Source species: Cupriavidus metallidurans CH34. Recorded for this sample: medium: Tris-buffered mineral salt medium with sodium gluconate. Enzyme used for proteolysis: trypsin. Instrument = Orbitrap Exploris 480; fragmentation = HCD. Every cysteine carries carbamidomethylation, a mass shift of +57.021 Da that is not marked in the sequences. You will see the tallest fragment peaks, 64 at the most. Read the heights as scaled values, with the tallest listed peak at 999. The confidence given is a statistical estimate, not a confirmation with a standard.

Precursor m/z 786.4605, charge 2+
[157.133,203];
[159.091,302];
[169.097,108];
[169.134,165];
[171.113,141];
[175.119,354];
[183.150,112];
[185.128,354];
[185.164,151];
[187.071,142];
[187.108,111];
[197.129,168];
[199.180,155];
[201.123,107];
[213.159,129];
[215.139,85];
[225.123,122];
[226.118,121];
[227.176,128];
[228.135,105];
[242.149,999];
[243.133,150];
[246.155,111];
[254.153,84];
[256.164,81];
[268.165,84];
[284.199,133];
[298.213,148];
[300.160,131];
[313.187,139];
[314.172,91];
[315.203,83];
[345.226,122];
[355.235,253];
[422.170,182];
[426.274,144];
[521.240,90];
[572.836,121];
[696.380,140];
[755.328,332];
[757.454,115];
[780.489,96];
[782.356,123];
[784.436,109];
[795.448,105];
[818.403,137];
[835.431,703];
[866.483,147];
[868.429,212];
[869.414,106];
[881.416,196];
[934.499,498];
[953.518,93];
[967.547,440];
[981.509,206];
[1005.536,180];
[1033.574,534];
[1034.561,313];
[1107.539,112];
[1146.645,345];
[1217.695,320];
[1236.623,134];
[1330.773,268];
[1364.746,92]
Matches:
#1 LQLALVVPVSEFTR, probability 99%
Chemical formula: C73H122N18O20 | Precursor error: -1.2 ppm | Intensity explained: 41% | Backbone bonds with an ion: 7 of 13 | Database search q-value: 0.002 | Taxon: Cupriavidus metallidurans | Cleavage: one end was not made by the enzyme
Fragment assignments:
175.119: y(1)
225.123: b(2)-NH3
242.149: b(2)
284.199: int. ALV
298.213: int. LAL
313.187: int. QLA
355.235: b(3)
426.274: b(4)
818.403: y(7)-NH3
835.431: y(7)
934.499: y(8)
1033.574: y(9)
1146.645: y(10)
1217.695: y(11)
1330.773: y(12)